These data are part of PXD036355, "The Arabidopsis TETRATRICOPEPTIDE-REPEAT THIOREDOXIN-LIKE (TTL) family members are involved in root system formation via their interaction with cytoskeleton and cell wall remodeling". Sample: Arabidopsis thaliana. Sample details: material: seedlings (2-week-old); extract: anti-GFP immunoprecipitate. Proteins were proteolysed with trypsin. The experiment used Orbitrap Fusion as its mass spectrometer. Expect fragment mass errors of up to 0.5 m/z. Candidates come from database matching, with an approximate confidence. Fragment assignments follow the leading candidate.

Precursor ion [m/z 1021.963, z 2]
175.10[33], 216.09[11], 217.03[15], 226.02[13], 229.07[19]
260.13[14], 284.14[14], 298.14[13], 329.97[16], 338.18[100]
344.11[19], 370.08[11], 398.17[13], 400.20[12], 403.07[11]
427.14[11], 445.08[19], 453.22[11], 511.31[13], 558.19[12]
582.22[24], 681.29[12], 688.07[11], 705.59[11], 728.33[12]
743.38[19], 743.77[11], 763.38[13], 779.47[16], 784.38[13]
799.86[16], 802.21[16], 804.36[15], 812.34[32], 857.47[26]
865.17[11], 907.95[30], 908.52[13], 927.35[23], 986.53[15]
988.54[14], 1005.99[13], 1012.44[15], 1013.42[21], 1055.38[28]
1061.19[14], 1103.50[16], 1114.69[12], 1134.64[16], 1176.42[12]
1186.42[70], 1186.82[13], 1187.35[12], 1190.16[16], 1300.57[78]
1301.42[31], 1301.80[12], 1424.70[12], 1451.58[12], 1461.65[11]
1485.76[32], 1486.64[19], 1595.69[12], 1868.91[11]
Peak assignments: y2 = 338.18 | y10 = 1300.57 | y9 = 1186.42 | y1 = 175.10 | y6 = 812.34 | y11 = 1485.76 | y10 13C = 1301.42 | y14^2+ = 907.95 | y8 = 1055.38 | b7 = 857.47 | y4 = 582.22 | y7 = 927.35 | b2 = 229.07 | y11 13C = 1486.64 | b6 = 743.38 | b4 = 445.08 | y12^2+ = 799.86 | b8 = 988.54 | b3-H2O = 298.14 | b5 = 558.19 | y5 = 681.29 | y3 = 453.22 | b15 = 1868.91 | b12 = 1461.65 | y11^2+ = 743.77 | b4-H2O = 427.14
What it could be:
1. LDSELK[+57.0215]NMQDMVEDYR - good, 90%
Modified residues: carbamidomethylation on K6; Explained intensity: 58%; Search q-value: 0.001; Species: Homo sapiens; Precursor neutral mass: 2041.911 Da; Order not shown by the fragments: L1-D2, S3-E4